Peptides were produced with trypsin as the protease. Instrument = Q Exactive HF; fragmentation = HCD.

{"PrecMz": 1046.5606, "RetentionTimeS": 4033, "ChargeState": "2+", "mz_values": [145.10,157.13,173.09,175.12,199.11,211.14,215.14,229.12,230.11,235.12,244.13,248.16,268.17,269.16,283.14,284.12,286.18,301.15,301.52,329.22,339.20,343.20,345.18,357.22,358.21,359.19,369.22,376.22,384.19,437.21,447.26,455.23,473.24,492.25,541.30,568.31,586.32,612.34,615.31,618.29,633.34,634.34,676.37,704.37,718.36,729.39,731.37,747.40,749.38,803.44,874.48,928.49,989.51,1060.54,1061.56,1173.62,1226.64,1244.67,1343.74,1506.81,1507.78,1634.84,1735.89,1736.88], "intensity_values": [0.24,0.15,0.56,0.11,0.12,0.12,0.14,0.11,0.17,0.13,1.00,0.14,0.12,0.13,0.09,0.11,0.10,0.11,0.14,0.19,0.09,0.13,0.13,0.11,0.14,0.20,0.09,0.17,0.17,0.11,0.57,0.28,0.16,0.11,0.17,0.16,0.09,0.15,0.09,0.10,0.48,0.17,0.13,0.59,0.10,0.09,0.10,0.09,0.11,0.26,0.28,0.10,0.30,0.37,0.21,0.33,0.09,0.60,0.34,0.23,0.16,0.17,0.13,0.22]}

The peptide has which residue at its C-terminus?
Residue: lysine (K).

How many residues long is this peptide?
The peptide has 21 residues.

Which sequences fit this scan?
  TAAITGAYVALADAVAWAQTK	99%

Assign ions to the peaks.
244.13: b3, 1244.67: y12, 704.37: y6, 447.26: y4, 173.09: b2, 633.34: y5, 1060.54: y10, 1343.74: y13, 1173.62: y11, 989.51: y9, 874.48: y8, 803.44: y7, 145.10: a2, 1506.81: y14, 1736.88: y17 iso1, 359.19: y3-NH3, 329.22: a4, 376.22: y3, 1634.84: y16, 230.11: internal-QT, 568.31: b7-H2O, 248.16: y2, 215.14: internal-IT, 358.21: y3-H2O, 1735.89: y17, 268.17: internal-AIT-H2O, 301.15: internal-AQT, 749.38: b8, 357.22: b4, 286.18: internal-AIT, 731.37: b8-H2O, 283.14: internal-AQT-H2O, 586.32: b7, 1226.64: y12-H2O, 339.20: b4-H2O

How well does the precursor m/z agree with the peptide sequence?
The computed m/z is 1046.5573; the error is therefore +3.1 ppm.

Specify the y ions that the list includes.
y2, y3, y4, y5, y6, y7, y8, y9, y10, y11, y12, y13, y14, y16 and y17.

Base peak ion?
The peak at m/z 244.13 is the ion b3, which here means the first 3 residues (TAA), charge 1+.

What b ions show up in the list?
b2, b3, b4, b7 and b8.